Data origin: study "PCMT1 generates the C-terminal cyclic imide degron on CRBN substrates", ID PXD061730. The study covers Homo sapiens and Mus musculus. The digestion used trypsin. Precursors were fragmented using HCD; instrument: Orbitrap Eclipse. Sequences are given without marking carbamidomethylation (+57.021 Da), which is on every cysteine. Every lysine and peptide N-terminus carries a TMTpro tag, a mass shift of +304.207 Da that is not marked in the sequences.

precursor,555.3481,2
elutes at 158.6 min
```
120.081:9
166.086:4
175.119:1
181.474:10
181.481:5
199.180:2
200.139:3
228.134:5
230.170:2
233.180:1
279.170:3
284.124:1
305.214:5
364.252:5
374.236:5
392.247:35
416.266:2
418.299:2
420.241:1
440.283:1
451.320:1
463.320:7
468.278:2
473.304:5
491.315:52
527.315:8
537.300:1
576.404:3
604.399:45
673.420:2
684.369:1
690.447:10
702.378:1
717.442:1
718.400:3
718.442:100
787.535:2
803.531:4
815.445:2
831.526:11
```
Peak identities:
y1 +F 166.086
y2 +L 279.170
b1 +S 392.247
b2 +V 491.315
b3 +I 604.399
b4 +N 718.442
b5 +L 831.526
b2-H2O 473.304
a1 364.252
a2 463.320
a3 576.404
a4 690.447
a5 803.531
int. IN-CO 200.139
int. IN 228.134
int. VINL 440.283
immonium F 120.081
cleaved tag 305.214
Proposed sequence: SVINLLF [fairly confident]
Calculated mass: 1108.6817 Da | Precursor mass error: -0.0 ppm | Bonds covered: 6 of 6 | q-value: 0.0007 | Specificity: one end was not made by the enzyme